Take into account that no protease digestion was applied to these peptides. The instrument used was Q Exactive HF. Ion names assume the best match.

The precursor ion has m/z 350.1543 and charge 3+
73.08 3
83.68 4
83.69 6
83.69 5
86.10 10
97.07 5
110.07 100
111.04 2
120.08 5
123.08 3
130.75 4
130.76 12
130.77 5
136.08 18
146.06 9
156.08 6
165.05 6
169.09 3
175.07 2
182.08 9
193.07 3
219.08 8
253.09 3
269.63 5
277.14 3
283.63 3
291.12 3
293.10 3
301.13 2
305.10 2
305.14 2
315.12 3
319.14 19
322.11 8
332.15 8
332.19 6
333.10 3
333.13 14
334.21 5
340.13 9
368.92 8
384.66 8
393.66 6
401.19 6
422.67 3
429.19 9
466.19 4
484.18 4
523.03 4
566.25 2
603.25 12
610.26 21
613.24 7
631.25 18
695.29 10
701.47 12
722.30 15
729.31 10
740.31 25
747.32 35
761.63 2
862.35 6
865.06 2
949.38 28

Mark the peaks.
110.07 imm H | 120.08 imm F | 136.08 imm Y | 182.08 y1 | 253.09 int(DH) | 301.13 y2-H2O | 319.14 y2 | 322.11 int(SDH-H2O) | 340.13 int(SDH) | 422.67 y7-H2O(2+) | 429.19 int(HSGF) | 466.19 y8-H2O(2+) | 610.26 y5 | 729.31 y6-H2O | 747.32 y6 | 862.35 y7 | 949.38 y8

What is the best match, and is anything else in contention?
VSDHSGFHY (secure)

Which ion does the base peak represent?
m/z 110.07 is labelled imm H, which refers to the immonium ion of histidine.

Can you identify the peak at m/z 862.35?
Ion y7 is the peak at m/z 862.35: the last 7 residues (DHSGFHY), charge 1+.